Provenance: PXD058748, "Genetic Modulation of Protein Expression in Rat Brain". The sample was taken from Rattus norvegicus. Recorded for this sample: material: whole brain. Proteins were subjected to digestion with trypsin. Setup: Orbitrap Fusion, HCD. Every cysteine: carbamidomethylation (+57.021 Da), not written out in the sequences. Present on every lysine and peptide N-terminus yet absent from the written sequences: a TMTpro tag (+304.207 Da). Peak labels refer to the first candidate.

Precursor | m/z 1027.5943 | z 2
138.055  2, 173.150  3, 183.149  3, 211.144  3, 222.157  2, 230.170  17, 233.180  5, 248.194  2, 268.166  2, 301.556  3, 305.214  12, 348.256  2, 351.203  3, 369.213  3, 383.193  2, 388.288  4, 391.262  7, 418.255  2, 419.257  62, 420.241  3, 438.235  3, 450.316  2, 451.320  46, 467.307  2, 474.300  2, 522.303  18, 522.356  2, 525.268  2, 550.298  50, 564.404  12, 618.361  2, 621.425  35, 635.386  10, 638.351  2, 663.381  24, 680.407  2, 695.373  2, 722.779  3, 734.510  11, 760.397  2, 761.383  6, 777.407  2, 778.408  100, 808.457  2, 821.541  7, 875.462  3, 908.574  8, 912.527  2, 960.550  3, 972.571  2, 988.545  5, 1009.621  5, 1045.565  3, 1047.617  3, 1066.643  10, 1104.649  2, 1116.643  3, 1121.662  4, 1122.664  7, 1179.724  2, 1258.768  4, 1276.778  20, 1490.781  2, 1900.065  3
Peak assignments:
778.408  b4
419.257  b1
550.298  b2
451.320  y1
621.425  y3
663.381  b3
1276.778  y10
522.303  a2
305.214  intact tag
564.404  y2
734.510  y4
1066.643  y8
635.386  a3
908.574  y6
821.541  y5
391.262  a1
761.383  b4-NH3
988.545  b6
1009.621  y7
1258.768  y10-H2O
183.149  PL-CO internal
1045.565  b7
875.462  b5
960.550  a6
211.144  PL internal
369.213  PLGT internal
760.397  b4-H2O
1490.781  b12
383.193  DPLG internal
1179.724  y9
268.166  PLG internal
Putative IDs:
1) NMIDPLGTSSLGLK, probability 0.99
Modifications: only the fixed ones | Elemental formula: C78[13C]14H158N18[15N]4O27S | Calculated mass: 2053.1739 Da | From protein: Sodium- and chloride-dependent glycine transporter 2 (Slc6a5, P58295) | Precursor neutral mass: 2053.174 Da | Order not shown by the fragments: none